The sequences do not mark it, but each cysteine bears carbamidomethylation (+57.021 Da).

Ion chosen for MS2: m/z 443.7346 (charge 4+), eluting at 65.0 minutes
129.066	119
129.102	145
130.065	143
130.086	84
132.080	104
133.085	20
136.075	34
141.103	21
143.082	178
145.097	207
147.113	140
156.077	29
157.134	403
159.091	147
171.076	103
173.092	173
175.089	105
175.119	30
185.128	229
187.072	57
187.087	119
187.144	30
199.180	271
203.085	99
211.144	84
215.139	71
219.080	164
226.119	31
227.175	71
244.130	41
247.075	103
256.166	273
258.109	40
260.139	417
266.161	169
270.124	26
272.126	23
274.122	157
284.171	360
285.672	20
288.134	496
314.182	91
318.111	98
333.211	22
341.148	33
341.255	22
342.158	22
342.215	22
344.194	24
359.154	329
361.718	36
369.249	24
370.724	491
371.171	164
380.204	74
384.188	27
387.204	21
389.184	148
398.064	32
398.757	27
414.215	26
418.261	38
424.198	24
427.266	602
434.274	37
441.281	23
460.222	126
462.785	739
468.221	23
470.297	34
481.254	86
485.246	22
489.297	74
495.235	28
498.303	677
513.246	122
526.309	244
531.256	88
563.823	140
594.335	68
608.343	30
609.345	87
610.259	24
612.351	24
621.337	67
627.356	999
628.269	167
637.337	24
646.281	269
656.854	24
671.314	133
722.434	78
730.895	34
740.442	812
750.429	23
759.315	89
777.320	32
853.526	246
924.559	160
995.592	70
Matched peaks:
m/z 147.113: y(1)
m/z 284.171: y(2)
m/z 526.309: y(3)
m/z 627.356: y(4)
m/z 314.182: y(4)^2
m/z 740.442: y(5)
m/z 370.724: y(5)^2
m/z 853.526: y(6)
m/z 427.266: y(6)^2
m/z 924.559: y(7)
m/z 462.785: y(7)^2
m/z 995.592: y(8)
m/z 498.303: y(8)^2
m/z 563.823: y(9)^2
m/z 621.337: y(10)^2
m/z 656.854: y(11)^2
m/z 288.134: b(2)
m/z 389.184: b(3)
m/z 460.222: b(4)
m/z 531.256: b(5)
m/z 646.281: b(6)
m/z 777.320: b(7)
m/z 129.102: y(1)-H2O
m/z 130.086: y(1)-NH3
m/z 266.161: y(2)-H2O
m/z 609.345: y(4)-H2O
m/z 722.434: y(5)-H2O
m/z 361.718: y(5)-H2O^2
m/z 418.261: y(6)-H2O^2
m/z 489.297: y(8)-H2O^2
m/z 270.124: b(2)-H2O
m/z 371.171: b(3)-H2O
m/z 513.246: b(5)-H2O
m/z 628.269: b(6)-H2O
m/z 759.315: b(7)-H2O
m/z 260.139: a(2)
m/z 143.082: internal AA
m/z 145.097: internal TA-CO
m/z 157.134: internal AL-CO
m/z 173.092: internal TA
m/z 175.089: internal MA-CO
m/z 185.128: internal AL
m/z 187.072: internal AD
m/z 187.144: internal IT-CO
m/z 199.180: internal LI-CO
m/z 203.085: internal MA
m/z 215.139: internal IT
m/z 219.080: internal DM-CO
m/z 226.119: internal TAA-H2O
m/z 227.175: internal LI
m/z 244.130: internal TAA
m/z 247.075: internal DM
m/z 256.166: internal AAL
m/z 258.109: internal AAD
m/z 274.122: internal MAA
m/z 318.111: internal ADM
m/z 344.194: internal TK(+114.04)
m/z 359.154: internal TAAD
m/z 369.249: internal AALI
m/z 380.204: internal K(+114.04)H
m/z 387.204: internal MAAL
m/z 481.254: internal TK(+114.04)H
m/z 594.335: internal ITK(+114.04)H
m/z 159.091: Imm-W
Match: TWTAADMAALITK(+114.04)HK
Posterior probability: 99%
Formula: C78H126N22O23S
Theoretical neutral mass: 1770.9087 Da
Error: +0.3 ppm
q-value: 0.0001
Order taken from the database: T1-W2

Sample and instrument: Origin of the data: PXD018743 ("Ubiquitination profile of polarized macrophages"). Species sampled: Mus musculus. Experimental condition: material: macrophages; treatment: lipopolysaccharide; extract: K-ε-GG ubiquitin remnant peptide enrichment. Cleaved with trypsin. Note that the data were acquired on Q Exactive with HCD fragmentation.